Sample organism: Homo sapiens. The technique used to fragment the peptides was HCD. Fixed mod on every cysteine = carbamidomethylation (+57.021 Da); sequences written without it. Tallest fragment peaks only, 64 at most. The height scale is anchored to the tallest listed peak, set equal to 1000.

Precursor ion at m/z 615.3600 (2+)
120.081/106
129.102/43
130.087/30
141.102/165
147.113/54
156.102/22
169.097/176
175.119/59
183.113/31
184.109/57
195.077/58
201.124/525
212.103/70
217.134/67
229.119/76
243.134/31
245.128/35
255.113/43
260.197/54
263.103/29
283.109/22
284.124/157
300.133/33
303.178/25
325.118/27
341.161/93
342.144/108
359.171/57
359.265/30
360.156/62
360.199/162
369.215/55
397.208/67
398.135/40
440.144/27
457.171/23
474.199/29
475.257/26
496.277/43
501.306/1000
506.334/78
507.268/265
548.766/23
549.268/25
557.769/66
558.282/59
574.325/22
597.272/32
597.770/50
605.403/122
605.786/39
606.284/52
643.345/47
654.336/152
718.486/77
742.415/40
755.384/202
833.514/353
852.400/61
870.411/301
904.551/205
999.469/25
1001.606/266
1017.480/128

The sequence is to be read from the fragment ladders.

Precursor m/z = 615.3600, charge = 2+, neutral mass = 1228.705 Da.

The y-ion series, read from the C-terminus, with a start of 19.018 (water plus a proton):
y1 147.113: +128.095 = K
y2 260.197: +113.084 = L/I
y3 359.265: +99.068 = V
y4 506.334: +147.069 = F
y5 605.403: +99.069 = V
y6 718.486: +113.083 = L/I
y7 833.514: +115.028 = D
y8 904.551: +71.037 = A
y9 1001.606: +97.055 = P
Interval from the last y ion to the full peptide (MH+): 228.11 = a gap that may be D + L/I, or E + V, or M + P (this step gives no order)

b ladder, read from the N-terminal end, beginning with a proton (1.007):
b2 229.119: +228.112 = a gap that may be D + L/I, or E + V, or M + P (this step gives no order)
b4 397.208: +168.089 = a gap that may be A + P (this step gives no order)

That gives <gap 228.112>PADLVFVLK; these steps do not settle the rest. L is written for L/I.

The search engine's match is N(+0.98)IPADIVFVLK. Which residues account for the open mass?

The gap of 228.112 is N(+0.98)I, calculated 228.111.
Its calculated mass is 1228.707 Da, and the precursor gives 1228.705.

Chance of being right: 0.99
Fragment matches: 120.081 immonium F, 129.102 y1-H2O, 130.087 y1-NH3, 141.102 PA-CO internal, 147.113 y1, 169.097 PA internal, 201.124 a2, 229.119 b2, 260.197 y2, 284.124 PAD internal, 359.265 y3, 369.215 a4, 397.208 b4, 475.257 DIVF internal, 496.277 PADIV internal, 501.306 y9++, 506.334 y4, 605.403 y5, 643.345 PADIVF internal, 718.486 y6, 833.514 y7, 904.551 y8, 1001.606 y9